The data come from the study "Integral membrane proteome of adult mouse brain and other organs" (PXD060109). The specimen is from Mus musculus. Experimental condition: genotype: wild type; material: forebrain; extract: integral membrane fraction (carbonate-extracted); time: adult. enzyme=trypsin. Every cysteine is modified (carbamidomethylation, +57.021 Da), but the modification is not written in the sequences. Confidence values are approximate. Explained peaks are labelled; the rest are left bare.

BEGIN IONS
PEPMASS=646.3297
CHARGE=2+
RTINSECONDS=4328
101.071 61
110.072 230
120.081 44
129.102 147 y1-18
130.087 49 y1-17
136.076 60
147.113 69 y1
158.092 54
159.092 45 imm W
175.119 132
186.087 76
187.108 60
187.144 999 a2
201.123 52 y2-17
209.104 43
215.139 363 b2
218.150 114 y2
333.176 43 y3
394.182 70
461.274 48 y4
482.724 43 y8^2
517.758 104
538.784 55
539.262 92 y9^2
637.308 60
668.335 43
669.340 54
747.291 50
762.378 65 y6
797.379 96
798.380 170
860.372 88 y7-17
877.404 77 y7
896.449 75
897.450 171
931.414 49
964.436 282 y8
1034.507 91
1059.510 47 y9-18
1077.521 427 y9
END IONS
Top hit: TILSDDWKDAK (confident)
Formula: C57H90N14O20; Monoisotopic mass: 1290.6456 Da; Error: -0.6 ppm; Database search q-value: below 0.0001; Taxon: Mus musculus; Neutral mass: 1290.645 Da; Order taken from the database: T1-I2, D6-W7